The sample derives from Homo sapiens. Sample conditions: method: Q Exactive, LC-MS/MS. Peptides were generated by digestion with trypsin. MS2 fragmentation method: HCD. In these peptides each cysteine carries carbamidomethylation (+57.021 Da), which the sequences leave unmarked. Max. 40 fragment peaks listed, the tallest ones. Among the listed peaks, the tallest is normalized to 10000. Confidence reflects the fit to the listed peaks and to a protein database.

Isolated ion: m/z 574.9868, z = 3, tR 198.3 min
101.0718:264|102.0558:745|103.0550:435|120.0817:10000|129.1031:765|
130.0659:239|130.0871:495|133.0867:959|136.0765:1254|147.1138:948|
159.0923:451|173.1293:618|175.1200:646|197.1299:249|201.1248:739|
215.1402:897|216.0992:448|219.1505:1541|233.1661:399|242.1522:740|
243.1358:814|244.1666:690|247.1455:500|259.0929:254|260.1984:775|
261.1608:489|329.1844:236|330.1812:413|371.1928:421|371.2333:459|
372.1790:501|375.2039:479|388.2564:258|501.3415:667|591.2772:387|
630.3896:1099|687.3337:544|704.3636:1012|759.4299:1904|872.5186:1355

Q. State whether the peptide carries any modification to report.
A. The answer is no.

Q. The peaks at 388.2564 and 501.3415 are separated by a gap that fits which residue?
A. The distance between the peaks is 113.0851, which fits the residue mass of leucine or isoleucine (L/I), 113.0841.

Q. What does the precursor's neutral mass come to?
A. The expression (m/z − 1.00728) × 3 evaluates to 1721.939 Da.

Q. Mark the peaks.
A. 147.1138 (y1 +K), 260.1984 (y2 +I), 388.2564 (y3 +Q), 501.3415 (y4 +I), 630.3896 (y5 +E), 759.4299 (y6 +E), 872.5186 (y7 +L), 247.1455 (b2 +FV), 591.2772 (b5 +ETN), 704.3636 (b6 +L), 129.1031 (y1-H2O), 130.0871 (y1-NH3), 371.2333 (y3-NH3), 687.3337 (b6-NH3), 219.1505 (a2), 215.1402 (internal-LE-CO), 216.0992 (internal-TN), 233.1661 (internal-LF-CO), 242.1522 (internal-IQ), 243.1358 (internal-LE), 259.0929 (internal-EE), 261.1608 (internal-LF), 329.1844 (internal-TNL), 371.1928 (internal-EIQ), 372.1790 (internal-LEE), 375.2039 (internal-NLF), 101.0718 (imm(Q)), 102.0558 (imm(E)), 120.0817 (imm(F))

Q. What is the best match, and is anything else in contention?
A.
  FVETNLFLEEIQIK: secure, 99%

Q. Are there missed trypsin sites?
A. It has none.

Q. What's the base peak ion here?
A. The ion at m/z 120.0817 is imm(F), corresponding to the immonium ion of phenylalanine.

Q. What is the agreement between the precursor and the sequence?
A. Computed m/z 574.9819, giving +8.5 ppm error.

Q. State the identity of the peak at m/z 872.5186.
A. The peak at m/z 872.5186 is the ion y7, which here means the last 7 residues (LEEIQIK), charge 1+.